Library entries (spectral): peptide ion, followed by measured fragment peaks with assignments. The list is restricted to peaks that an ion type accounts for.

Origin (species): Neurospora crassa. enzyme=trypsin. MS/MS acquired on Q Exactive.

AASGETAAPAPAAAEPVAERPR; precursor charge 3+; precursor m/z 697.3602
[115.087,168] <a2>
[141.102,143] <int. AP-28>
[143.081,196] <b2>
[145.061,67] <int. SG>
[169.097,211] <int. AP>
[175.119,73] <y1>
[187.072,73] <int. GE>
[230.112,61] <b3>
[240.134,184] <int. AAP>
[269.124,64] <b4-18>
[272.171,120] <y2>
[274.102,96] <int. SGE>
[311.171,106] <int. AAPA>
[412.740,115] <y7^2>
[428.273,75] <y3>
[440.215,91] <int. PAAAE>
[479.260,61] <int. PAPAAA>
[499.213,123] <b6-18>
[570.254,69] <b7-18>
[623.834,102] <y12-17^2>
[632.343,537] <y12^2>
[667.861,129] <y13^2>
[716.388,1000] <y14^2>
[751.906,336] <y15^2>
[787.424,230] <y16^2>
[807.446,138] <y7-17>
[824.474,263] <y7>
[837.950,288] <y17^2>
[930.982,88] <y19^2>
[1263.680,88] <y12>
Probability correct: 0.99

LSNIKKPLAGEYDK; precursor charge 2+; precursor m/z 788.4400
[129.102,736] <y1-18>
[136.075,165] <immonium Y>
[147.113,271] <y1>
[201.123,108] <b2>
[202.082,116] <int. SN>
[257.196,222] <int. KK>
[258.108,246] <int. AGE>
[262.139,236] <y2>
[297.155,282] <b3-18>
[315.166,692] <b3>
[400.255,277] <a4>
[425.201,163] <y3>
[428.247,125] <b4>
[611.266,200] <y5>
[682.301,179] <y6>
[874.428,203] <y8-18>
[892.439,1000] <y8>
[1002.518,154] <y9-18>
[1020.539,416] <y9>
[1148.626,272] <y10>
Probability correct: 0.99

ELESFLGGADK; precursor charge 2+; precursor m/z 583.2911
[102.055,235] <a1>
[120.081,1000] <immonium F>
[129.102,438] <y1-18>
[130.086,173] <y1-17>
[147.113,328] <y1>
[186.087,177] <int. GGA>
[215.139,548] <a2>
[225.123,169] <b2-18>
[233.165,125] <int. FL-28>
[243.133,98] <b2>
[261.159,89] <int. FL>
[262.139,115] <y2>
[390.199,91] <y4>
[447.219,418] <y5>
[560.305,225] <y6>
[794.405,160] <y8>
Probability correct: 0.99

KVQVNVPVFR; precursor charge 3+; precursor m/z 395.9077
[120.081,1000] <immonium F>
[158.092,70] <y1-17>
[175.119,296] <y1>
[259.658,90] <y4^2>
[305.161,94] <y2-17>
[322.187,119] <y2>
[356.230,57] <b3>
[421.256,126] <y3>
[455.300,65] <b4>
[518.308,471] <y4>
[552.315,123] <b5-17>
[569.340,49] <b5>
Probability correct: 0.99